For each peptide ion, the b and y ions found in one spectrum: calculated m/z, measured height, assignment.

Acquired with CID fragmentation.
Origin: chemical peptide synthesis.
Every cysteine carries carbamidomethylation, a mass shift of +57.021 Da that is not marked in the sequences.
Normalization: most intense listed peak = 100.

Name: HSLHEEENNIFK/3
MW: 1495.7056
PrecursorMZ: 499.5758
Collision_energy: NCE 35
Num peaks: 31
147.11 8 y1
225.10 12 b2
238.12 24 b4(2+)
294.18 55 y2
302.65 43 b5(2+)
338.18 11 b3
367.17 48 b6(2+)
382.70 3 y6(2+)
407.27 11 y3
431.69 16 b7(2+)
447.22 15 y7(2+)
475.24 54 b4
488.71 23 b8(2+)
511.74 2 y8(2+)
521.31 11 y4
545.73 100 b9(2+)
580.27 19 y9(2+)
602.27 42 b10(2+)
604.28 9 b5
635.35 33 y5
636.81 19 y10(2+)
675.81 21 b11(2+)
680.33 63 y11(2+)
733.33 4 b6
764.39 39 y6
862.37 3 b7
893.44 36 y7
976.41 2 b8
1022.48 15 y8
1090.45 5 b9
1203.54 2 b10

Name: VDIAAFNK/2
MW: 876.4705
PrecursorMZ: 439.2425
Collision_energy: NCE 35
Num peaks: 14
147.11 1 y1
215.10 47 b2
261.16 4 y2
328.19 23 b3
332.19 16 y6(2+)
399.22 15 b4
408.22 21 y3
470.26 12 b5
479.26 42 y4
550.30 73 y5
617.33 6 b6
663.38 100 y6
731.37 2 b7
778.41 17 y7

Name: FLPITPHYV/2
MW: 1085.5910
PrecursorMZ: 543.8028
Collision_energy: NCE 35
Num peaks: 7
261.16 7 b2
413.73 100 y7(2+)
471.30 2 b4
485.26 1 b8(2+)
515.26 3 y4
616.31 4 y5
826.45 19 y7

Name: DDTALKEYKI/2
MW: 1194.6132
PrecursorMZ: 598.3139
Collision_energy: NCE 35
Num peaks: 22
231.06 10 b2
260.20 13 y2
332.11 18 b3
340.70 1 y5(2+)
387.19 1 b7(2+)
397.24 4 y6(2+)
403.15 23 b4
423.26 65 y3
432.76 6 y7(2+)
483.29 79 y8(2+)
516.23 38 b5
532.77 31 b9(2+)
540.80 51 y9(2+)
552.30 15 y4
644.33 10 b6
680.40 46 y5
773.37 100 b7
793.48 42 y6
864.52 26 y7
936.43 74 b8
965.57 8 y8
1064.53 18 b9

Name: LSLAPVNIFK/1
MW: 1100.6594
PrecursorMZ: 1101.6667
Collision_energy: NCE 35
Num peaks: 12
385.24 3 b4
407.27 8 y3
482.30 2 b5
521.31 12 y4
581.37 3 b6
620.38 3 y5
695.41 7 b7
717.43 100 y6
788.47 36 y7
808.49 20 b8
901.55 23 y8
955.56 6 b9

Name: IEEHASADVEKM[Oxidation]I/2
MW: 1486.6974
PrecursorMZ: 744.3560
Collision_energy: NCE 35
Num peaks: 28
243.13 3 b2
279.14 25 y2
372.18 3 b3
407.23 23 y3
427.19 4 b8(2+)
454.72 2 y8(2+)
509.24 14 b4
536.27 18 y4
541.24 4 b10(2+)
558.77 23 y10(2+)
580.27 40 b5
605.29 17 b11(2+)
623.29 45 y11(2+)
635.34 32 y5
667.30 12 b6
678.81 65 b12(2+)
687.81 47 y12(2+)
738.34 2 b7
750.37 4 y6
821.41 15 y7
853.37 51 b8
908.44 45 y8
952.44 46 b9
979.48 37 y9
1081.48 68 b10
1116.54 11 y10
1209.57 100 b11
1245.58 7 y11

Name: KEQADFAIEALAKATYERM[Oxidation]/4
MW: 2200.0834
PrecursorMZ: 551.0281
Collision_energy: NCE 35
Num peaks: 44
258.14 1 b2
307.63 4 y4(2+)
322.15 2 y2
358.16 3 y5(2+)
360.17 3 b6(2+)
366.86 1 y9(3+)
386.20 2 b3
393.68 4 y6(2+)
395.69 15 b7(2+)
433.55 4 y11(3+)
451.20 7 y3
452.23 34 b8(2+)
457.24 2 b4
457.72 14 y7(2+)
471.25 34 y12(3+)
472.59 11 b13(3+)
493.24 26 y8(2+)
494.93 12 y13(3+)
496.27 5 b14(3+)
516.75 27 b9(2+)
529.95 7 b15(3+)
572.27 4 b5
585.30 66 y10(2+)
608.81 18 b11(2+)
614.26 13 y4
627.32 2 b17(3+)
644.33 8 b12(2+)
648.66 9 y17(3+)
649.82 100 y11(2+)
679.35 4 b18(3+)
691.67 2 y18(3+)
706.37 27 y12(2+)
708.38 4 b13(2+)
715.31 7 y5
719.34 9 b6
741.88 9 y13(2+)
743.90 11 b14(2+)
786.35 10 y6
790.37 32 b7
794.42 7 b15(2+)
815.42 1 y14(2+)
875.95 1 b16(2+)
903.46 9 b8
1103.54 1 b10

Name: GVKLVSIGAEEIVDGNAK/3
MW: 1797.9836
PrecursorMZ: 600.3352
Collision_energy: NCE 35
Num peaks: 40
218.15 7 y2
285.19 3 b3
292.69 1 b6(2+)
302.16 3 y6(2+)
332.19 7 y3
349.23 2 b7(2+)
358.70 13 y7(2+)
389.21 84 y4
398.28 5 b4
413.26 10 b9(2+)
423.22 6 y8(2+)
477.78 18 b10(2+)
487.74 12 y9(2+)
497.34 55 b5
504.24 100 y5
523.26 8 y10(2+)
542.31 61 b11(2+)
551.77 14 y11(2+)
603.31 1 y6
608.31 4 y12(2+)
648.38 47 b13(2+)
651.83 25 y13(2+)
697.46 26 b7
701.36 5 y14(2+)
705.90 98 b14(2+)
716.39 57 y7
734.41 9 b15(2+)
754.48 5 b8
757.91 4 y15(2+)
791.43 13 b16(2+)
821.95 4 y16(2+)
825.52 12 b9
826.95 12 b17(2+)
845.44 27 y8
954.56 12 b10
974.48 7 y9
1045.52 1 y10
1083.60 18 b11
1102.54 4 y11
1196.69 4 b12